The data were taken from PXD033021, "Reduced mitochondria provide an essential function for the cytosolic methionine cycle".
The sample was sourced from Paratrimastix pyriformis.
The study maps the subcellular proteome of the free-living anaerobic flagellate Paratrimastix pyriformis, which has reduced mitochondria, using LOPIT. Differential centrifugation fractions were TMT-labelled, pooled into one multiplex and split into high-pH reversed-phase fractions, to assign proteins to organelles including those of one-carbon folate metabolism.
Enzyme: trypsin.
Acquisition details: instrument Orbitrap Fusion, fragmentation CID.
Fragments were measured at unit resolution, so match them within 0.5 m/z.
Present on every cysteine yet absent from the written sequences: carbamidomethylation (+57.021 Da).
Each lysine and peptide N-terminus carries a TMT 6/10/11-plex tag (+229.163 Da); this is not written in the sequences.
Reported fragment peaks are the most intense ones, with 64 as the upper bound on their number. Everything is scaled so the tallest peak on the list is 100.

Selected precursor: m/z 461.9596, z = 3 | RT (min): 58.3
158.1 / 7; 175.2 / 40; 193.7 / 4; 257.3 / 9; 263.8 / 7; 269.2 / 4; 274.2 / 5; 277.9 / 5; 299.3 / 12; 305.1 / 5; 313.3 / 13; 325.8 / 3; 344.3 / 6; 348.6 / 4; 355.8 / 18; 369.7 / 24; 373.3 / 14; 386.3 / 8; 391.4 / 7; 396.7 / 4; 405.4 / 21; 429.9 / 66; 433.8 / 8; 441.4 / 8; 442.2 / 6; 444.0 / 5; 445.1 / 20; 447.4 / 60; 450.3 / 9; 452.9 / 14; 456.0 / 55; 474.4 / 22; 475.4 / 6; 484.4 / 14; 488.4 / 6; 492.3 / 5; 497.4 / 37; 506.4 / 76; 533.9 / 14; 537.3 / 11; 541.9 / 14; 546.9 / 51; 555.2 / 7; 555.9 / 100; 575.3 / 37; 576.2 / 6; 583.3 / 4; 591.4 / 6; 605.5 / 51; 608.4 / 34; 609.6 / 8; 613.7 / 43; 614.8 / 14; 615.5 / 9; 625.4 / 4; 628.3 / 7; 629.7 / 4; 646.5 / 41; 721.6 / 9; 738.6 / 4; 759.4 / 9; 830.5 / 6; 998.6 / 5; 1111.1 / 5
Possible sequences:
1) RPAALATTVVR, 0.99
PTMs: only the fixed ones
Molecular formula: C58[13C]4H111N18[15N]O16
Cleavages seen: 9 of 10
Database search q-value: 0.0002
From protein: Ubiquitin-like domain-containing protein (PAPYR_9788, A0ABQ8U7K2)
Protein positions: 270-280
Fragment matches:
158.1 / 7 (y(1)-NH3); 175.2 / 40 (y(1)); 193.7 / 4 (b(1)^2+); 257.3 / 9 (y(2)-NH3); 263.8 / 7 (n/a); 269.2 / 4 (n/a); 274.2 / 5 (y(2)); 277.9 / 5 (b(3)^2+); 299.3 / 12 (n/a); 305.1 / 5 (n/a); 313.3 / 13 (b(4)^2+); 325.8 / 3 (n/a); 344.3 / 6 (n/a); 348.6 / 4 (n/a); 355.8 / 18 (n/a); 369.7 / 24 (b(5)^2+); 373.3 / 14 (y(3)); 386.3 / 8 (b(1)); 391.4 / 7 (n/a); 396.7 / 4 (n/a); 405.4 / 21 (b(6)^2+); 429.9 / 66 (n/a); 433.8 / 8 (n/a); 441.4 / 8 (n/a); 442.2 / 6 (n/a); 444.0 / 5 (n/a); 445.1 / 20 (n/a); 447.4 / 60 (n/a); 450.3 / 9 (n/a); 452.9 / 14 (n/a); 456.0 / 55 (n/a); 474.4 / 22 (y(4)); 475.4 / 6 (y(4) iso1); 484.4 / 14 (n/a); 488.4 / 6 (n/a); 492.3 / 5 (n/a); 497.4 / 37 (b(8)-H2O^2+); 506.4 / 76 (b(8)^2+); 533.9 / 14 (n/a); 537.3 / 11 (n/a); 541.9 / 14 (n/a); 546.9 / 51 (b(9)-H2O^2+); 555.2 / 7 (n/a); 555.9 / 100 (b(9)^2+); 575.3 / 37 (y(5)); 576.2 / 6 (y(5) iso1); 583.3 / 4 (n/a); 591.4 / 6 (n/a); 605.5 / 51 (b(10)^2+); 608.4 / 34 (b(4)-NH3); 609.6 / 8 (n/a); 613.7 / 43 (n/a); 614.8 / 14 (n/a); 615.5 / 9 (n/a); 625.4 / 4 (b(4)); 628.3 / 7 (n/a); 629.7 / 4 (n/a); 646.5 / 41 (y(6)); 721.6 / 9 (n/a); 738.6 / 4 (b(5)); 759.4 / 9 (y(7)); 830.5 / 6 (y(8)); 998.6 / 5 (y(10)); 1111.1 / 5 (n/a)